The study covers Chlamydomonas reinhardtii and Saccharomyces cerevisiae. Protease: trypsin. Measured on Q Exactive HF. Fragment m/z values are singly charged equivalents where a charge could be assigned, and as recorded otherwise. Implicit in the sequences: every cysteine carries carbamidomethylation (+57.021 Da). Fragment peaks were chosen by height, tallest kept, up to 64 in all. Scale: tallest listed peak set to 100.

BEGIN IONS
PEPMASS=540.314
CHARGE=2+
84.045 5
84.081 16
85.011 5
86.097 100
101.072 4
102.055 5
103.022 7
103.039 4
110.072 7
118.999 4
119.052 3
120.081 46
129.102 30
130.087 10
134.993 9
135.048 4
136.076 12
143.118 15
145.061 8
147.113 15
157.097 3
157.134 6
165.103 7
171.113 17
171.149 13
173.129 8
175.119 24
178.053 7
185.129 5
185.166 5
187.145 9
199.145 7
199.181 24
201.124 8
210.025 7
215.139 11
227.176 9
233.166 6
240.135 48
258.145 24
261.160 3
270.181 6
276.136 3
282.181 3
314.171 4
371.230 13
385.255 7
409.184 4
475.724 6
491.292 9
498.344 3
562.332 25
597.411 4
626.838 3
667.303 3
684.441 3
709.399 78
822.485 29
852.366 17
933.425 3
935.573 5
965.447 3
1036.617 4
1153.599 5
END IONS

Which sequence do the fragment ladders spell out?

Precursor at m/z 540.314 and 2+, hence neutral mass 1078.613 Da.

y ions in order from the C-terminus, measured from water plus a proton (19.018):
y1 175.119: +156.101 = R
y 491.292: +316.173 = a stretch that the mass alone does not identify
y 562.332: +71.040 = A
y 709.399: +147.067 = F
y 822.485: +113.086 = L/I
y 935.573: +113.088 = L/I
Gap between the last y ion and the whole peptide (MH+): 144.05 = a gap that may be G + S (this step gives no order)

b-ion ladder, read starting at the N-terminus, from a single proton (1.007):
b 145.061: +144.054 = a gap that may be G + S (this step gives no order)
b 258.145: +113.084 = L/I
b 371.230: +113.085 = L/I

From these steps alone: [gap 144.054]LLFA[gap 316.173]R. Any L could be I.

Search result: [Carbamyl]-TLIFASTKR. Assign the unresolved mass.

Gap 144.054 -> [Carbamyl]-T (144.053)
Gap 316.173 -> STK (316.175)
Peptide mass: 1078.613 Da (calculated).

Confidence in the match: 0.90
Explained peaks: 86.097 (immonium L/I), 709.399 (y(6)), 240.135 (b(2)-H2O), 120.081 (immonium F), 822.485 (y(7)), 562.332 (y(5)), 199.181 (internal LI-CO), 175.119 (y(1)), 258.145 (b(2)), 84.081 (immonium K-NH3), 371.230 (b(3)), 227.176 (internal LI), 491.292 (y(4)), 145.061 (b(1)), 233.166 (internal IF-CO), 935.573 (y(8)), 261.160 (internal IF)